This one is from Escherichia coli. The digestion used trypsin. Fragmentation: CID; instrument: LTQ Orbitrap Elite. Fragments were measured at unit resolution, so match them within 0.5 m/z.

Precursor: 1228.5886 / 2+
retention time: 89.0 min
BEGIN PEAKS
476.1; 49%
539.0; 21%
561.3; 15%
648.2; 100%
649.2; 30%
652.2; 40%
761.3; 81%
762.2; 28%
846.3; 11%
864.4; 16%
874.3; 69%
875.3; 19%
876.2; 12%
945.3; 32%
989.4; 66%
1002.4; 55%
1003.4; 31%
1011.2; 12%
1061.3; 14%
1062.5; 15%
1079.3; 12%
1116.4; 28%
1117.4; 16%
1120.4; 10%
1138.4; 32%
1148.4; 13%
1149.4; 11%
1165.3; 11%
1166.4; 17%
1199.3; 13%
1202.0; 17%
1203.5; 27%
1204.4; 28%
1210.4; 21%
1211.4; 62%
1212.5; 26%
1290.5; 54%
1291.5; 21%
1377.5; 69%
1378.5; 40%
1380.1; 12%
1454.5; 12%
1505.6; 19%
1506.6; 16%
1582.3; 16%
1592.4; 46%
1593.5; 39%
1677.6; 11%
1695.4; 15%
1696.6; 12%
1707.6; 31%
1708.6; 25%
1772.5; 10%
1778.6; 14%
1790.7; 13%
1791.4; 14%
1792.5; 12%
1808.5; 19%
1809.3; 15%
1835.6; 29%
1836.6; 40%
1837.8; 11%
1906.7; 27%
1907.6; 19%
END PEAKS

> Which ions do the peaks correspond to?
476.1	y4
648.2	y6
649.2	y6 iso1
761.3	y7
762.2	y7 iso1
846.3	b9-H2O
874.3	y8
875.3	y8 iso1
945.3	y9
1002.4	y10
1003.4	y10 iso1
1011.2	y21²⁺
1061.3	b11-H2O
1079.3	b11
1116.4	y11
1117.4	y11 iso1
1148.4	b12-H2O
1149.4	b12-H2O iso1
1166.4	b12
1203.5	y12
1290.5	y13
1291.5	y13 iso1
1377.5	y14
1378.5	y14 iso1
1454.5	b15
1505.6	y15
1506.6	y15 iso1
1582.3	b17
1592.4	y16
1593.5	y16 iso1
1677.6	b18-H2O
1707.6	y17
1708.6	y17 iso1
1778.6	y18
1790.7	b19-H2O
1808.5	b19
1835.6	y19
1836.6	y19 iso1
1906.7	y20
1907.6	y20 iso1

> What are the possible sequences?
YTAVDAGADSQSSSNGALLGDSTLR (prob. 0.99)